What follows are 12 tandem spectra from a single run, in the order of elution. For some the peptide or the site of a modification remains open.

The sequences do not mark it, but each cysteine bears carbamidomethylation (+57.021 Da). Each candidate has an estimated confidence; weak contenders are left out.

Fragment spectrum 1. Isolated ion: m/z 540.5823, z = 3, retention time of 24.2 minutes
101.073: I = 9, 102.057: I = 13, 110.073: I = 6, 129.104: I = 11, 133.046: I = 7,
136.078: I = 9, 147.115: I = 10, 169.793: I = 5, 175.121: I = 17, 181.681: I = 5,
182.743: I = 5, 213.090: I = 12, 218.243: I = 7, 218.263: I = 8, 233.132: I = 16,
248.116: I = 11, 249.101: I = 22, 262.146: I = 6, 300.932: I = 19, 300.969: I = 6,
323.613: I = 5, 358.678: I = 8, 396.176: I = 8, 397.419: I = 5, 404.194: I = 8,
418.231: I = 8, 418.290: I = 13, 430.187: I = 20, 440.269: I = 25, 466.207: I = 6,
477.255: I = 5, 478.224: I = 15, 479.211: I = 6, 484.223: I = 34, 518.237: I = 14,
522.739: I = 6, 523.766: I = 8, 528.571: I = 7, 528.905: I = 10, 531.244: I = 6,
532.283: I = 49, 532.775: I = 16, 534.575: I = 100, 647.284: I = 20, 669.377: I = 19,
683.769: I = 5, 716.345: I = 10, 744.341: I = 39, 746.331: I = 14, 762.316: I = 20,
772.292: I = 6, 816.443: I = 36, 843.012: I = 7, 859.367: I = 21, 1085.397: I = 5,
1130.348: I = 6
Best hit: QSERPYPDENNDR (confidence 0.99)
Elemental formula: C65H98N22O27; Share of listed intensity explained: 46%; Bond coverage: 7 of 12; Protein match: histidine kinase (walK, A0AAW9JX07); Order taken from the database: S2-Y6, N11-D12
Peak labels:
precursor-H2O+++: 534.575
b6-NH3: 744.341
b4-NH3: 484.223
y7: 859.367
y7++: 430.187
y6: 762.316
y5: 647.284
y1: 175.121
b8-H2O++: 478.224
y4: 518.237
y12++: 746.331
Imm-E: 102.057
int PD: 213.090
a1: 101.073
Imm-Y: 136.078
y3: 404.194

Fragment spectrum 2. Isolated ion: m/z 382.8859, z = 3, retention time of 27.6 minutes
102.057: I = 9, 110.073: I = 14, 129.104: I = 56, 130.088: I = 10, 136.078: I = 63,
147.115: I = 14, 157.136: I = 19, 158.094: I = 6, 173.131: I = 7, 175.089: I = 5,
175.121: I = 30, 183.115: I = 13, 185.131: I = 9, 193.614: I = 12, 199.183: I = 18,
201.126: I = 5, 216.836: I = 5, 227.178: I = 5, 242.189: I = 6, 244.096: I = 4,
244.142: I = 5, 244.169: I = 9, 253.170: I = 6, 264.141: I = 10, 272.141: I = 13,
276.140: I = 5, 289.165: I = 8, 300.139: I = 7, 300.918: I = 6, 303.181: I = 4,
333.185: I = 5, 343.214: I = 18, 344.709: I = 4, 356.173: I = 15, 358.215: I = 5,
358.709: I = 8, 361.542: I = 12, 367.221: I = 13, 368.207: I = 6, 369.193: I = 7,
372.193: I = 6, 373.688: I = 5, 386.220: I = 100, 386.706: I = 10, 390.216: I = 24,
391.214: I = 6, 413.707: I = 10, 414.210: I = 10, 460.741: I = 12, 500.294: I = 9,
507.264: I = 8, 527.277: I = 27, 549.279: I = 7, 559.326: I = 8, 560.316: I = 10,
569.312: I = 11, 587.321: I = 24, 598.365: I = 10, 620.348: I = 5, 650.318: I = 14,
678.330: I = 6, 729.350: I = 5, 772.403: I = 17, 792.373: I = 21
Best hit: LLKNEYPNR (confidence 0.99)
Elemental formula: C51H83N15O15; Share of listed intensity explained: 40%; Bond coverage: 7 of 8; Protein match: Helix-turn-helix domain-containing protein (RAK27_08080, A0AAW9K8K8); Order taken from the database: none
Peak labels:
y3: 386.220
Imm-Y: 136.078
y1: 175.121
y6: 792.373
a2: 199.183
y2-NH3: 272.141
y7++: 460.741
y3++: 193.614
b5: 598.365
Imm-E: 102.057
y2: 289.165
y4: 549.279
y3-NH3: 369.193
int KNE: 372.193
y1-NH3: 158.094
y5: 678.330
y3-H2O: 368.207
b2: 227.178

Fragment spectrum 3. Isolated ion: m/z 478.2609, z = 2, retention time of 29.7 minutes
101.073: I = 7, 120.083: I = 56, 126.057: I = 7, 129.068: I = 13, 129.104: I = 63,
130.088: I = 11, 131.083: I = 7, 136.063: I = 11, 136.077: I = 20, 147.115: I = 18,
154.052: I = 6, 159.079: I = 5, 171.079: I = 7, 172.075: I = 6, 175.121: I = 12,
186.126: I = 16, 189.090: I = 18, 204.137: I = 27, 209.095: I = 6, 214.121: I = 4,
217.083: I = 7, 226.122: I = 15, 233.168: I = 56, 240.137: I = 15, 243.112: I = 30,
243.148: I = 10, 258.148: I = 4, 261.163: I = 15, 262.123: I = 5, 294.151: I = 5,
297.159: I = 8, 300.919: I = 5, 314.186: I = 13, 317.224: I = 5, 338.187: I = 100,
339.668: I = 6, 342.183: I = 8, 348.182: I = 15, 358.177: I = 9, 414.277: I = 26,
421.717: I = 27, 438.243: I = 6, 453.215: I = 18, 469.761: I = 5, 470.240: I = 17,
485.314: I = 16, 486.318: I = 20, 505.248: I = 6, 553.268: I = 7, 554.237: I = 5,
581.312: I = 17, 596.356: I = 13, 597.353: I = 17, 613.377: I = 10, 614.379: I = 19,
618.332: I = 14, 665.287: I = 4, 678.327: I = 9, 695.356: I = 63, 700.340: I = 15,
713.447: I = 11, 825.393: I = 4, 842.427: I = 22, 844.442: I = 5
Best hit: LFNKDYR (confidence 0.99)
Elemental formula: C44H66N12O12; Share of listed intensity explained: 47%; Bond coverage: 6 of 6; Protein match: Septation ring formation regulator EzrA (ezrA, A0AAW9JUH8); Order taken from the database: none
Peak labels:
y2: 338.187
y5: 695.356
a2: 233.168
Imm-F: 120.083
y6++: 421.717
y6: 842.427
Imm-Y: 136.077
y3: 453.215
y4: 581.312
b2: 261.163
y5++: 348.182
b5: 618.332
y1: 175.121
int NK: 243.148
y5-NH3: 678.327
b3-NH3: 358.177
int FNKD: 505.248
y5-NH3++: 339.668
int FN: 262.123
y6-NH3: 825.393
Apparently also in the isolation window: AGNVQAPIGK [z=2] - b2 129.068, y1 147.115, y2 204.137, b3 243.112, y3 317.224, b4 342.183, y4 414.277, b5 470.240, y5 485.314, y6 613.377

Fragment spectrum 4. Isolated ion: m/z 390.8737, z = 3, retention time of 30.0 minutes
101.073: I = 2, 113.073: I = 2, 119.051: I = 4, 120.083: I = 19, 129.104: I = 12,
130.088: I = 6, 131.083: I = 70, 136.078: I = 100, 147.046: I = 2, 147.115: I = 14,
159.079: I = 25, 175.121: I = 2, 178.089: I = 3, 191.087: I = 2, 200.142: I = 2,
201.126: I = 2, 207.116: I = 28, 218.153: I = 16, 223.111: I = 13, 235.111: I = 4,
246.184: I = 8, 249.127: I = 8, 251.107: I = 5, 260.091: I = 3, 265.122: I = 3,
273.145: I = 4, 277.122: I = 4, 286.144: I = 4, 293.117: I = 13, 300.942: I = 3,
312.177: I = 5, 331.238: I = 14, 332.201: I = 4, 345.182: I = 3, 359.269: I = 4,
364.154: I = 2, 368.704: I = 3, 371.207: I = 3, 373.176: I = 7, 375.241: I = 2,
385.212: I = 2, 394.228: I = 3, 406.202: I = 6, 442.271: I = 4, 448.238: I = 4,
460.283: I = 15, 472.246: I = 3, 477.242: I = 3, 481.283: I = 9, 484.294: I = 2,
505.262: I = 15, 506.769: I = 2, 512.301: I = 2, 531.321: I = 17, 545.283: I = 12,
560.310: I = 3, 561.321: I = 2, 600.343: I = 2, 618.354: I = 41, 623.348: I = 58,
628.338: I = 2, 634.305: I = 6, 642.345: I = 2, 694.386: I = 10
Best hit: GTGNSELHLSR (confidence 0.50)
Peak labels:
a2: 131.083
b2: 159.079
y4: 512.301
y1: 175.121
y9++: 506.769
y3: 375.241

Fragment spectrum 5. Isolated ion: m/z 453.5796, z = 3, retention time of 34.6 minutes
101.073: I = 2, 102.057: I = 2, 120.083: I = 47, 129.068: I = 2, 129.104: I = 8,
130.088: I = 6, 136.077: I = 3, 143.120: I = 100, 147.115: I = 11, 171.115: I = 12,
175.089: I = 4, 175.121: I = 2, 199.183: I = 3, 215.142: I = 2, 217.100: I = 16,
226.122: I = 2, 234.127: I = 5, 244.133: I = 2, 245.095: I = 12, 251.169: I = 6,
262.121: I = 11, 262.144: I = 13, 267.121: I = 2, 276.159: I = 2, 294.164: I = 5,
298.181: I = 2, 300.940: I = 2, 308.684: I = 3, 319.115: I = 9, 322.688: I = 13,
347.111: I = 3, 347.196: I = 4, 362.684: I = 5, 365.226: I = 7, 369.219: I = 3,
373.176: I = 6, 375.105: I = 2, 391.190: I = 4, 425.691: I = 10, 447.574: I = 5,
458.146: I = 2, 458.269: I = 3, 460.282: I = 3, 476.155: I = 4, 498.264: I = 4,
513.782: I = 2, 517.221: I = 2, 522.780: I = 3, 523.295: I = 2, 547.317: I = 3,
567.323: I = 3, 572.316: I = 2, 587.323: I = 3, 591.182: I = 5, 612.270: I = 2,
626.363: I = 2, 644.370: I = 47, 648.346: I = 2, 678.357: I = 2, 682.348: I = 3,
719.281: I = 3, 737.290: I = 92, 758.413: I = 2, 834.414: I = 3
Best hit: TVEKSHSSRAEK (confidence 0.80)
Peak labels:
y1: 147.115
y1-H2O: 129.104
y1-NH3: 130.088
precursor-H2O+++: 447.574
y3: 347.196
b4: 458.269
Imm-E: 102.057
y2: 276.159
y5-H2O: 572.316

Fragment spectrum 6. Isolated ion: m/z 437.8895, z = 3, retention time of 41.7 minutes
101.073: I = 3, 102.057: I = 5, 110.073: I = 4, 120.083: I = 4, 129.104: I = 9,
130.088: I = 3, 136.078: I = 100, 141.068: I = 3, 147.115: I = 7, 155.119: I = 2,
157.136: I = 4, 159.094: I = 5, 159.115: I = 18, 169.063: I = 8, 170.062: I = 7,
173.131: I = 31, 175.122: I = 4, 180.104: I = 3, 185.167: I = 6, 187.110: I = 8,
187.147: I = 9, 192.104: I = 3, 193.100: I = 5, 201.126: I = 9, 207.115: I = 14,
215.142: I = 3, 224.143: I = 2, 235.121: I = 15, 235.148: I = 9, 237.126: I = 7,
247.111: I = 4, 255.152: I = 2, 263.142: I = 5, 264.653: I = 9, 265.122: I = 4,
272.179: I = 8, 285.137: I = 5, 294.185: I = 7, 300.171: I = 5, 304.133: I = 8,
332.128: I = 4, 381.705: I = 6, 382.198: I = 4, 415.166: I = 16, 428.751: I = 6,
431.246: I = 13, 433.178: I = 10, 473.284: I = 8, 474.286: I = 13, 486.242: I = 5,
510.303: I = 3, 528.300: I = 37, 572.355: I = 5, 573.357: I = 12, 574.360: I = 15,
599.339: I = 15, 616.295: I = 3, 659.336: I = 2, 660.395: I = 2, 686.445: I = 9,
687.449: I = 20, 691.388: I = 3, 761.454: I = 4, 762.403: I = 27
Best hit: EGYTVYAPHFK (confidence 0.99)
Elemental formula: C63H86N14O17; Share of listed intensity explained: 60%; Bond coverage: 6 of 10; Protein match: Alpha/beta fold hydrolase (RAK27_00835, A0AAW9JUP3); Order taken from the database: E1-V5
Peak labels:
Imm-Y: 136.078
y4: 528.300
int TV-CO: 173.131
y6: 762.403
int PH: 235.121
y5: 599.339
y3: 431.246
b4-H2O: 433.178
int TV: 201.126
int VY-CO: 235.148
y1-H2O: 129.104
y4++: 264.653
b2-H2O: 169.063
y2: 294.185
int YT-CO: 237.126
y1: 147.115
y6++: 381.705
y5++: 300.171
int VY: 263.142
a1: 102.057
int HF: 285.137
Imm-F: 120.083
int YT-H2O: 247.111
Imm-H: 110.073
int YT: 265.122
b3-H2O: 332.128
y1-NH3: 130.088

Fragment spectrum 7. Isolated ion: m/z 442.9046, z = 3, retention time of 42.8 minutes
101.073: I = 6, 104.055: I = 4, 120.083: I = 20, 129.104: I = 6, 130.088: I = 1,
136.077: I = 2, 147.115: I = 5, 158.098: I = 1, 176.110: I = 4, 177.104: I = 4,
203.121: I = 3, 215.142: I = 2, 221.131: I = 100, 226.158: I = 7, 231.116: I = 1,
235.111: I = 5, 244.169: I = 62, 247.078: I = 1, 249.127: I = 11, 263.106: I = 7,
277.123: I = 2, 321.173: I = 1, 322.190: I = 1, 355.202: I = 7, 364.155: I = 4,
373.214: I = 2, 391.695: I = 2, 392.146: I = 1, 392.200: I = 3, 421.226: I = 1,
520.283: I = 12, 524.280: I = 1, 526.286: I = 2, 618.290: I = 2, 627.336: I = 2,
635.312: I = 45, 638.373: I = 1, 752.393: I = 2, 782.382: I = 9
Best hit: QNDKLTTGFFR (confidence 0.90)
Elemental formula: C59H91N17O18; Share of listed intensity explained: 10%; Bond coverage: 4 of 10; Protein match: 23S rRNA (Uracil(1939)-C(5))-methyltransferase RlmD (rlmD, A0AAW9JQC8); Order taken from the database: Q1-K4, L5-T6, G8-F9, F10-R11
Peak labels:
Imm-F: 120.083
a1: 101.073
b7-H2O++: 392.200
y4: 526.286
y5: 627.336
y7++: 421.226
y2: 322.190

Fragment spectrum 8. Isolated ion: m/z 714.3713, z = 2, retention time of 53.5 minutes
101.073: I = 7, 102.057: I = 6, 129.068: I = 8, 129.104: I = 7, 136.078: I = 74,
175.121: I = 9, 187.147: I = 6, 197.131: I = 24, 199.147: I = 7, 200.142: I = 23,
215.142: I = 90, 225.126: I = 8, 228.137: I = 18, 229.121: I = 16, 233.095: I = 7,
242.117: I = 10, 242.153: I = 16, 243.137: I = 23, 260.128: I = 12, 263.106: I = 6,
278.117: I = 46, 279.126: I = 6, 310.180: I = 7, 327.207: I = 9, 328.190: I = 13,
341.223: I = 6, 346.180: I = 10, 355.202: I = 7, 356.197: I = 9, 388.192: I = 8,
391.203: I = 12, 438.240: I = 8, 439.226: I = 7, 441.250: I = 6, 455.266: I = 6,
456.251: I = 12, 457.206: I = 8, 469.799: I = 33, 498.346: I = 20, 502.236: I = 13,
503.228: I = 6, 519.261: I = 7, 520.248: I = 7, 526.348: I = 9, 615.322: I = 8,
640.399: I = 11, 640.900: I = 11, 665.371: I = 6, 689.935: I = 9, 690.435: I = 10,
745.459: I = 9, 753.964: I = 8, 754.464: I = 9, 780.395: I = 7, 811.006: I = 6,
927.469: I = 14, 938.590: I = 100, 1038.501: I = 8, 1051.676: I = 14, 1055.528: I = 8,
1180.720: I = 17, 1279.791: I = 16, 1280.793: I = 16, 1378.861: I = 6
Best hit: SATLQFDGLNSFK (confidence 0.90)
Elemental formula: C64H98N16O21; Share of listed intensity explained: 10%; Bond coverage: 5 of 12; Protein match: Cell division protein DivIB (divIB, A0AAW9KDE2); Order taken from the database: S1-T3, G8-K13
Peak labels:
y8: 927.469
b3: 260.128
b3-H2O: 242.117
y9: 1055.528
y9-NH3: 1038.501
Imm-Q: 101.073
y7: 780.395
y1-H2O: 129.104
y9-H2O++: 519.261
b4-H2O: 355.202
y6: 665.371
Apparently also in the isolation window: EIYNIQVVEIPTNKPIIR [z=3] - y1 175.121, b2 243.137, y4 498.346, b4 520.248, y8 938.590, y9 1051.676, y10 1180.720, y11 1279.791, y12 1378.861

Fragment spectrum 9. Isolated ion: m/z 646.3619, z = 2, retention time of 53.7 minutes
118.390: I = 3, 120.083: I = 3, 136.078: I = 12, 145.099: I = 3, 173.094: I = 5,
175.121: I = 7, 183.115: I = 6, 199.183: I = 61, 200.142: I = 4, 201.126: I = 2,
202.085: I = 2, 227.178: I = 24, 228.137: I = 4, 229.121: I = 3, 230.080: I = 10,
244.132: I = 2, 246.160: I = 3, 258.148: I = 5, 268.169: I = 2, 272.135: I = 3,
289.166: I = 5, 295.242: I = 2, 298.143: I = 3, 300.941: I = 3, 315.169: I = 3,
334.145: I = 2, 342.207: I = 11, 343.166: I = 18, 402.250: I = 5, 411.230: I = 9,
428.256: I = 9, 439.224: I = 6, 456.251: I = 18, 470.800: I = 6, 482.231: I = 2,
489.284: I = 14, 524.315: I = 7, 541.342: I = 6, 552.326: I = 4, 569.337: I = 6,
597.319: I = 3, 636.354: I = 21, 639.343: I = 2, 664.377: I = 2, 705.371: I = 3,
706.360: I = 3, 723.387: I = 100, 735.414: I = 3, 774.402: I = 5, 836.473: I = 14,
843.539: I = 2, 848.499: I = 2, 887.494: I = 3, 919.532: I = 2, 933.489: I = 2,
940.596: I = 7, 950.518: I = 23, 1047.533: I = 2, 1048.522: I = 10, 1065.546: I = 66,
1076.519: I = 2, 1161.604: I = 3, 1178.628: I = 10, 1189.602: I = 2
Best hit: ILDNISFSLNR (confidence 0.99)
Elemental formula: C57H94N16O18; Share of listed intensity explained: 82%; Bond coverage: 10 of 10; Protein match: ATP-binding cassette domain-containing protein (RAK27_02555, A0AAW9JV58); Order taken from the database: none
Peak labels:
y6: 723.387
y9: 1065.546
a2: 199.183
b2: 227.178
y8: 950.518
y5: 636.354
int LDN: 343.166
b4: 456.251
y4: 489.284
y7: 836.473
b3: 342.207
y10: 1178.628
int DN: 230.080
y9-NH3: 1048.522
a4: 428.256
y1: 175.121
int IS-H2O: 183.115
a5: 541.342
b5: 569.337
b4-NH3: 439.224
y3: 402.250
y2: 289.166
int NI-CO: 200.142
int NI: 228.137
int LD: 229.121
y2-NH3: 272.135
y6-NH3: 706.360
y10-NH3: 1161.604
int NIS: 315.169
Imm-F: 120.083
y6-H2O: 705.371
y8-NH3: 933.489
y9-H2O: 1047.533
int IS: 201.126
int DN-CO: 202.085
b6-NH3: 639.343
Apparently also in the isolation window: TAAEALAFAEAVK [z=2] - b2 173.094, b3 244.132, y6 664.377, y7 735.414, y8 848.499, y9 919.532

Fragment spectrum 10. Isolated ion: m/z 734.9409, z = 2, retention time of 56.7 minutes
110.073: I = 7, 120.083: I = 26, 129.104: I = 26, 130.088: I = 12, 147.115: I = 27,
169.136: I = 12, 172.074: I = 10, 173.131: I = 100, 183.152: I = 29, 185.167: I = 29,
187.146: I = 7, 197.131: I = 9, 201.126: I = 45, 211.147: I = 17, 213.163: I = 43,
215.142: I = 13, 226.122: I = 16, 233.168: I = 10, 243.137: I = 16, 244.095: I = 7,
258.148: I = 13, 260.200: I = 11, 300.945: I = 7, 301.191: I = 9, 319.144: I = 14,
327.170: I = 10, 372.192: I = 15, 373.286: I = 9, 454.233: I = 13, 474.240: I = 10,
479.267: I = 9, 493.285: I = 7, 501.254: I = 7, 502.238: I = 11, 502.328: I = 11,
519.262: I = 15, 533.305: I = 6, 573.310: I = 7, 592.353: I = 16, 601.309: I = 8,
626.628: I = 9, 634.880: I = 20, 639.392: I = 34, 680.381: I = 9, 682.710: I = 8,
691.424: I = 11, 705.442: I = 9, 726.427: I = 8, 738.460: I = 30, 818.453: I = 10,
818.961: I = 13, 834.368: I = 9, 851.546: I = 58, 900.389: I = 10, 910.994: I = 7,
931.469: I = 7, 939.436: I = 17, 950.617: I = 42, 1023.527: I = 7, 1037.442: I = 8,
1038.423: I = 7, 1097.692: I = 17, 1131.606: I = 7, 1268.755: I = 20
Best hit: SLGNFVLVHELIK (confidence 0.99)
Elemental formula: C69H113N17O18; Share of listed intensity explained: 69%; Bond coverage: 12 of 12; Protein match: Cysteine--tRNA ligase (cysS, A0AAW9JV84); Order taken from the database: none
Peak labels:
a2: 173.131
y7: 851.546
b2: 201.126
int VL: 213.163
y8: 950.617
y5: 639.392
y6: 738.460
int VL-CO: 185.167
y1: 147.115
y1-H2O: 129.104
Imm-F: 120.083
y11++: 634.880
y11: 1268.755
y9: 1097.692
int EL: 243.137
b5: 519.262
b4: 372.192
int GNF: 319.144
b3: 258.148
int EL-CO: 215.142
y1-NH3: 130.088
y4: 502.328
b5-NH3: 502.238
y12++: 691.424
y2: 260.200
int GN: 172.074
int LVHE: 479.267
y3: 373.286
precursor-NH3++: 726.427
b6-NH3: 601.309
Imm-H: 110.073
int HELI: 493.285
b5-H2O: 501.254

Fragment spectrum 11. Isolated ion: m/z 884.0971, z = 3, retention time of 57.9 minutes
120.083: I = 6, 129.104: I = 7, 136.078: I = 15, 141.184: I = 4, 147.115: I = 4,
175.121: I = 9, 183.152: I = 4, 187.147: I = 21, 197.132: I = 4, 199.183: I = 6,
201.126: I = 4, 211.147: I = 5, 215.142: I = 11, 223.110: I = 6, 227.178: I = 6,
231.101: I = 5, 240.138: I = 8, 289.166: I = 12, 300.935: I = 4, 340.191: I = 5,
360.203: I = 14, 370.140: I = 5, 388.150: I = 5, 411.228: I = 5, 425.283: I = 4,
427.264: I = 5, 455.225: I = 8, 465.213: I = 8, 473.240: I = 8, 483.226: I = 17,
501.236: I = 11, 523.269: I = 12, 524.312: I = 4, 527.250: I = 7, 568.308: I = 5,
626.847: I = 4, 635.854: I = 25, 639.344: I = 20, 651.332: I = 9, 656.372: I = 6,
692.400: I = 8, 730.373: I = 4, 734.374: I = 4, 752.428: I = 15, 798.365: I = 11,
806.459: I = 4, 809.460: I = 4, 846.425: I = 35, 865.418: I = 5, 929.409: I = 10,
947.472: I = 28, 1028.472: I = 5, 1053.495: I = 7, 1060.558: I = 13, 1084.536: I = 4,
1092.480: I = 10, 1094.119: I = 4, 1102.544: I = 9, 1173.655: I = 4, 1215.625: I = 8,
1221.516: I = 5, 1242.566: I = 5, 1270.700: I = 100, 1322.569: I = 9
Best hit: EKTEEIVDSALLTEYMM(ox)QYANR (confidence 0.95)
Elemental formula: C113H180N28O41S2; Share of listed intensity explained: 25%; Bond coverage: 13 of 21; Order taken from the database: E1-I6, V7-A10
Peak labels:
Imm-Y: 136.078
y3: 360.203
y2: 289.166
y4: 523.269
y6: 798.365
y8: 1092.480
y7: 929.409
b10: 1102.544
y1: 175.121
y5: 651.332
y10: 1322.569
y7++: 465.213
b2-H2O: 240.138
b11: 1215.625
y9: 1221.516
y8-CH4SO: 1028.472
b10-H2O: 1084.536
b6: 730.373

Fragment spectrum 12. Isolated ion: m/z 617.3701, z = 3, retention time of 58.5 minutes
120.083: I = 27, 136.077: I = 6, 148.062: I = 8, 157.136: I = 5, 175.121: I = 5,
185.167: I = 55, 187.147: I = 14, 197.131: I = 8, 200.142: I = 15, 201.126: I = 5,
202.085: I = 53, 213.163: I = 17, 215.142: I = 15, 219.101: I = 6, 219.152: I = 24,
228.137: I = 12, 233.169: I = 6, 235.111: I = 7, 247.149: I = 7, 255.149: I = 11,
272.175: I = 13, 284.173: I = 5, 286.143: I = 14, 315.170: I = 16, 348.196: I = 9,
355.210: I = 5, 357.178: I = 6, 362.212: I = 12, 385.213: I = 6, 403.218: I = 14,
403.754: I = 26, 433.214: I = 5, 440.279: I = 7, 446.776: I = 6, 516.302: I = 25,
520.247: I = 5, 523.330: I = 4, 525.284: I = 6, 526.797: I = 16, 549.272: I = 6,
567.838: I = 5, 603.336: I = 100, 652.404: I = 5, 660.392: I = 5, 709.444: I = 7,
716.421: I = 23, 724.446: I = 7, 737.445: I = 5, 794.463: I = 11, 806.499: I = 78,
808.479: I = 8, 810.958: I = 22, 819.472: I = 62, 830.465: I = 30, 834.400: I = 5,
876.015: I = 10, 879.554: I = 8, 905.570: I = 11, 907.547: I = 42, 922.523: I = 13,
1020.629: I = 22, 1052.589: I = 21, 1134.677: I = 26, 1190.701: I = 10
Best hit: VIGVRPDGLLNISLMPR (confidence 0.99)
Elemental formula: C82H144N24O22S; Share of listed intensity explained: 53%; Bond coverage: 12 of 16; Protein match: S1-like domain-containing RNA-binding protein (RAK27_17415, A0AAW9K9F3); Order taken from the database: G3-D7
Peak labels:
y5: 603.336
y15++: 819.472
a2: 185.167
b9: 907.547
y7: 830.465
b11: 1134.677
y4: 516.302
y6: 716.421
y15-NH3++: 810.958
b10: 1020.629
b2: 213.163
int LN-CO: 200.142
y3: 403.218
int DGL: 286.143
y2: 272.175
int LN: 228.137
b8: 794.463
y2-NH3: 255.149
y16++: 876.015
a9: 879.554
b14++: 724.446
b7: 737.445
y1: 175.121
b11++: 567.838
int IS: 201.126
Apparently also in the isolation window: SNIYAIGDIVPGLALAHK [z=3] - b2 202.085, y2 284.173, b3 315.170, y3 355.210, b5 549.272, y7 709.444, y8 806.499, y9 905.570, y12 1190.701

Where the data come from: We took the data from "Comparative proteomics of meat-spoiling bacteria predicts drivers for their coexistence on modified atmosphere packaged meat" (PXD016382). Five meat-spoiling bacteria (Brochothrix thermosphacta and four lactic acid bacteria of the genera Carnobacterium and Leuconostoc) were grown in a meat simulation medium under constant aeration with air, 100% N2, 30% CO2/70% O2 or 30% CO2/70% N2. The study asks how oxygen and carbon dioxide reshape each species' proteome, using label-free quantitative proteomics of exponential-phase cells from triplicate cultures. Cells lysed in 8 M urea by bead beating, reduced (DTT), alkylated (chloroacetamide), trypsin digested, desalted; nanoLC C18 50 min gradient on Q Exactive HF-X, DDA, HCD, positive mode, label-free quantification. Sample details: material: bacterial cells; medium: meat simulation medium; time: exponential growth phase. The enzyme used for digestion was trypsin. Fragment spectra were generated by HCD and measured on Q Exactive HF-X.